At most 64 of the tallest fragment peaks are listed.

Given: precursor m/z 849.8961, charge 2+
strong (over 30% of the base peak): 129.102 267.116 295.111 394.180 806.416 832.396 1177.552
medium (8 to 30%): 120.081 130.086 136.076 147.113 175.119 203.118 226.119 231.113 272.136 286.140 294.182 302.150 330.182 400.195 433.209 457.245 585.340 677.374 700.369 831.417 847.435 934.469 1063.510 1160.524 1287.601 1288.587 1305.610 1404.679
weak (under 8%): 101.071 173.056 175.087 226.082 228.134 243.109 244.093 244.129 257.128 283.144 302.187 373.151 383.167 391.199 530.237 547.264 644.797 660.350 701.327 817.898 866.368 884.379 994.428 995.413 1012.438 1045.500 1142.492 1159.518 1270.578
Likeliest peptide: M[+15.9949]FVQNESFDKYFK (0.99)
Modified residues: oxidation on M1 | Molecular formula: C79H111N17O23S | Calculated mass: 1697.7759 Da | Matched intensity: 59% | Bonds covered: 11 of 12 | Precursor neutral mass: 1697.778 Da
Ion assignments:
  101.071 imm Q
  120.081 imm F
  129.102 y1-H2O
  130.086 y1-NH3
  136.076 imm Y
  147.113 y1
  226.082 NE-H2O internal
  228.134 VQ internal
  231.113 b2-CH4SO
  243.109 QN internal
  244.093 NE internal
  244.129 DK internal
  267.116 a2
  294.182 y2
  295.111 b2
  330.182 b3-CH4SO
  391.199 FDK internal
  394.180 b3
  457.245 y3
  585.340 y4
  644.797 y10-NH3 2+
  700.369 y5
  701.327 b6-CH4SO
  817.898 p-CH4SO 2+
  847.435 y6
  934.469 y7
  1045.500 y8-H2O
  1063.510 y8
  1160.524 y9-NH3
  1177.552 y9
  1287.601 y10-H2O
  1288.587 y10-NH3
  1305.610 y10
  1404.679 y11

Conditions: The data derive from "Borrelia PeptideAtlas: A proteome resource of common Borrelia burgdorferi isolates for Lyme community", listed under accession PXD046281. Organism(s): Borreliella burgdorferi.